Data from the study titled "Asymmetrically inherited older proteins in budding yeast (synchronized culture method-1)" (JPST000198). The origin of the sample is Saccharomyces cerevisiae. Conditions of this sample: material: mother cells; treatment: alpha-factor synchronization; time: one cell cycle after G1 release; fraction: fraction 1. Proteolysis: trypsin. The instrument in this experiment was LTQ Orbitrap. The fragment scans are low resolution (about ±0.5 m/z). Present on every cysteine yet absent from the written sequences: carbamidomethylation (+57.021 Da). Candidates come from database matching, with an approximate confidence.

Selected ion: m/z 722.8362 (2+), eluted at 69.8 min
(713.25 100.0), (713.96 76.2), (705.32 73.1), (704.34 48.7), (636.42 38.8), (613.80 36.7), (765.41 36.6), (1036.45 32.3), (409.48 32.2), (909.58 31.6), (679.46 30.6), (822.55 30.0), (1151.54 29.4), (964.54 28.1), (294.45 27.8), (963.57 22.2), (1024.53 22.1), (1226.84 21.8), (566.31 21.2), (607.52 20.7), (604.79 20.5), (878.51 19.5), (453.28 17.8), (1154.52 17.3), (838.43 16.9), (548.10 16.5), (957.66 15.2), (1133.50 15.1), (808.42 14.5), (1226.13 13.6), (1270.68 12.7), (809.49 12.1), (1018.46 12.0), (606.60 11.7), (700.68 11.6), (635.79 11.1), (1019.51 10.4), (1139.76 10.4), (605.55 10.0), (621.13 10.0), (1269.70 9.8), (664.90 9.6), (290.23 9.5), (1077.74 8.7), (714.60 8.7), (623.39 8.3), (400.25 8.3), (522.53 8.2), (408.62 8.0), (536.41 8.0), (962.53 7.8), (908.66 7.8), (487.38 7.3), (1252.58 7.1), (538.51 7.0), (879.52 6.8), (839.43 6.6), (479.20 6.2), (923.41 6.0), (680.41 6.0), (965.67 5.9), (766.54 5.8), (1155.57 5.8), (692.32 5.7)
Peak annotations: 294.45 is y2; 409.48 is y3; 522.53 is y4; 536.41 is b5; 613.80 is y11(2+); 623.39 is b6; 636.42 is y5; 713.96 is precursor-H2O(2+); 765.41 is y6; 766.54 is y6 M+1; 822.55 is y7; 909.58 is y8; 923.41 is b9; 1018.46 is b10-H2O; 1024.53 is y9; 1036.45 is b10; 1133.50 is b11-H2O; 1139.76 is y10; 1151.54 is b11; 1226.84 is y11
Possible peptides: {"AFSDDSGENIDLR[Label:13C(6)]": 0.99}
Modifications: a heavy SILAC label on R13 | Precursor mass error: +0.4 ppm | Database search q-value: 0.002 | Protein: E3 ubiquitin-protein ligase TOM1 (TOM1, Q03280) | Protein positions: 279-291 | Protein's organism: Saccharomyces cerevisiae | Measured neutral mass: 1443.658 Da | Order not fixed by the main ion series: A1-F2, L12-R13